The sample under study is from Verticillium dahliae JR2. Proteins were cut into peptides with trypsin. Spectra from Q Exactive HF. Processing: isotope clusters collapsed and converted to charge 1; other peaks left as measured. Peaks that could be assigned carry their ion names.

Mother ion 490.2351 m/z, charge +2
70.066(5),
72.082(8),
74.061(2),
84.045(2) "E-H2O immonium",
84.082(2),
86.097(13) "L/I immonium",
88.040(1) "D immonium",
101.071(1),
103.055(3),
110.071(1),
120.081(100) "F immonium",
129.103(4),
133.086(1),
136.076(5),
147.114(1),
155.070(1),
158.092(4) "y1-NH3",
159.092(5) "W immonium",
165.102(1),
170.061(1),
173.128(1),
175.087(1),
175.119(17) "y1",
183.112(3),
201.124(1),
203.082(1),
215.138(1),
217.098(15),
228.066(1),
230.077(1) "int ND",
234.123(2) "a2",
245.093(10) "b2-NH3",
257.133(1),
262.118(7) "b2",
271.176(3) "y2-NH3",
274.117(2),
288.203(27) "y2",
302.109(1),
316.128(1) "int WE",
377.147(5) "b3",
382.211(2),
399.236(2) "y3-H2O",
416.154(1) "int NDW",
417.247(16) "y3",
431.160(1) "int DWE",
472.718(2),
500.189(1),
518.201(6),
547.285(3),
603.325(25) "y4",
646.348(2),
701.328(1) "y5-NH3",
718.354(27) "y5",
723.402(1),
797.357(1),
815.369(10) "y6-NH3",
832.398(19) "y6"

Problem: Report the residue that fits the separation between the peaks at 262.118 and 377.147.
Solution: Delta = 115.029; match: aspartate (D) (residue mass 115.027).

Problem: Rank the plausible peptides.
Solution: FNDWELR (99%)

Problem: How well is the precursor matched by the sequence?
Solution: The mass error is -0.3 ppm, as the calculated m/z is 490.2352.

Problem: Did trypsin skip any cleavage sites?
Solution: It has none.